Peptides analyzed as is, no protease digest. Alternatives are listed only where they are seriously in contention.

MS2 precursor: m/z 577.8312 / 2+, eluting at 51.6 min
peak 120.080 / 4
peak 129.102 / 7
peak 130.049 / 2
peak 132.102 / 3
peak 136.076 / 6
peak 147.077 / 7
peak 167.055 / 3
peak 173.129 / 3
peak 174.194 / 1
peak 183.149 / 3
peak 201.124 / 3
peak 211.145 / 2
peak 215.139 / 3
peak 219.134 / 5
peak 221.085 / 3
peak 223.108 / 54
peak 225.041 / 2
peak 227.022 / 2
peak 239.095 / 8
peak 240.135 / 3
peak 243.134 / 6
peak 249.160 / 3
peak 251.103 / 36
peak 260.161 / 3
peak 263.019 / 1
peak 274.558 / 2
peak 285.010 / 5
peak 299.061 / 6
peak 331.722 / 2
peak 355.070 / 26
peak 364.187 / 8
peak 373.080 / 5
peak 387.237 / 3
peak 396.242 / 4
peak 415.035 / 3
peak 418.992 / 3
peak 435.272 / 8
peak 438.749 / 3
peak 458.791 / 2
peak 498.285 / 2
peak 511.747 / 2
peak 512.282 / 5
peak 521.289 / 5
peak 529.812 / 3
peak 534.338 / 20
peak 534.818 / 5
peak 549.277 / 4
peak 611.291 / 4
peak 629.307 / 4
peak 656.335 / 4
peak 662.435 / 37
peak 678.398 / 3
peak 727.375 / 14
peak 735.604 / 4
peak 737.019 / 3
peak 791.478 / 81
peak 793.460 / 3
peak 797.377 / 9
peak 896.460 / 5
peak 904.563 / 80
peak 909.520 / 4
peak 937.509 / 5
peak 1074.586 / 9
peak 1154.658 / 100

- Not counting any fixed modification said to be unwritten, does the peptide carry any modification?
  No, nothing to report.

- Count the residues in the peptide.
  Peptide length = 9 residues.

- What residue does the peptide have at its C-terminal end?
  L/I (leucine or isoleucine).

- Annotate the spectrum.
  120.080 (Imm-F), 132.102 (y_1), 136.076 (Imm-Y), 215.139 (int. IE-CO), 223.108 (a_2), 243.134 (int. IE), 251.103 (b_2), 331.722 (y_5²⁺), 364.187 (b_3), 387.237 (y_6-H2O²⁺), 396.242 (y_6²⁺), 435.272 (y_3), 438.749 (b_7²⁺), 512.282 (b_8²⁺), 534.338 (y_4), 662.435 (y_5), 791.478 (y_6), 904.563 (y_7), 1154.658 (precursor)

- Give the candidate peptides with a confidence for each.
  SYIEKVRFL
Reliability: secure, 99%